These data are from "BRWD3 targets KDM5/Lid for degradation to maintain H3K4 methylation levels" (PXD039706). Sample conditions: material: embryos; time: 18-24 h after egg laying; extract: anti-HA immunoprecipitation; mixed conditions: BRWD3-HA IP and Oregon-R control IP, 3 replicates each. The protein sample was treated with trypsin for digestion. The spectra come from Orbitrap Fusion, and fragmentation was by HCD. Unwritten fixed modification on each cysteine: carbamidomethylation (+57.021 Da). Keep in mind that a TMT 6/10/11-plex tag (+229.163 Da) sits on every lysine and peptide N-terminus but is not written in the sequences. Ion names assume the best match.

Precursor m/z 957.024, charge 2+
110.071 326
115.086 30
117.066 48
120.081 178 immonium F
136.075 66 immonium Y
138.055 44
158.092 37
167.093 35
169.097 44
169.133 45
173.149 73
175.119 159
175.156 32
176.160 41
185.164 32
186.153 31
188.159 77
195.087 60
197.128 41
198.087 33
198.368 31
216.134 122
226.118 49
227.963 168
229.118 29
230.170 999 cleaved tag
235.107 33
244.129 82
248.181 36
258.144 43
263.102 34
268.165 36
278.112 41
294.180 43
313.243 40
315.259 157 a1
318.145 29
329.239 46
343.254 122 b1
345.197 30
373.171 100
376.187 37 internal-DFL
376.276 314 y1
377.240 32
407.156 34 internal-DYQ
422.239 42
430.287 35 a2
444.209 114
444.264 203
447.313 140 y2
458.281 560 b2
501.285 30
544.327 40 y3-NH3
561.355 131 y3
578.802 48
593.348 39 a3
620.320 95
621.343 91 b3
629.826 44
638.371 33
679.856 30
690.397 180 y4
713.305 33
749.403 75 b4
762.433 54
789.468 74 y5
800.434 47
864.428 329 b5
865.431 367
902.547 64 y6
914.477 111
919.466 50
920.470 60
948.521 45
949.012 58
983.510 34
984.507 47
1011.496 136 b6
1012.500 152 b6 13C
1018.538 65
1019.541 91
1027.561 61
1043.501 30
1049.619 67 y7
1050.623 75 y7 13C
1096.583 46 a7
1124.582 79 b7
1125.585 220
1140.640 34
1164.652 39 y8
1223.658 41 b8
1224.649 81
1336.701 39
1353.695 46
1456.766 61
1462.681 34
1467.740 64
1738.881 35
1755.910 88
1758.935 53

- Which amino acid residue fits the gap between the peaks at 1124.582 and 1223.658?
  Observed difference: 99.076. Matching residue: valine (V). Residue mass: 99.068.

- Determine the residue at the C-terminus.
  Lysine [K].

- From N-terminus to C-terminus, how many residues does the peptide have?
  The peptide has 12 residues.

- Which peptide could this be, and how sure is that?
  LDYQDFLVENAK [near certain, 99%]

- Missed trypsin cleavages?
  None.